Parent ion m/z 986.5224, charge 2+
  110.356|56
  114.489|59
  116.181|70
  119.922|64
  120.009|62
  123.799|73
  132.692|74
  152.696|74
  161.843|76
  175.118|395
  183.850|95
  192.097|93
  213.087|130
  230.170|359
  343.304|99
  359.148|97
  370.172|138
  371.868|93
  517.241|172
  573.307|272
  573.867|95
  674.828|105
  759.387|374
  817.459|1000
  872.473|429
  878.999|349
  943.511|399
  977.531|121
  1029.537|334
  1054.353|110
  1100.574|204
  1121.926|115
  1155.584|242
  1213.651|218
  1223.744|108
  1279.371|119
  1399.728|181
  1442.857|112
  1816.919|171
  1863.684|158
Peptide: [+229.1629]-DK[+100.0160]WLAPDGLIFPDR - 40%
Precursor neutral mass: 1971.030 Da
Explained peaks: y1 175.118, PD internal 213.087, intact tag 230.170, y3-NH3 370.172, y4-NH3 517.241, b2 573.307, b3 759.387, y7 817.459, b4 872.473, b5 943.511, parent-H2O 2+ 977.531, y9 1029.537, y10 1100.574, b7 1155.584, y11 1213.651, y12 1399.728

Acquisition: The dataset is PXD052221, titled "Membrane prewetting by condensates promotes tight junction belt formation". Sample organism: Canis lupus familiaris. Sample conditions: strain: MDCK-II. Proteins were digested with trypsin. The measurements were made on Orbitrap Fusion Lumos.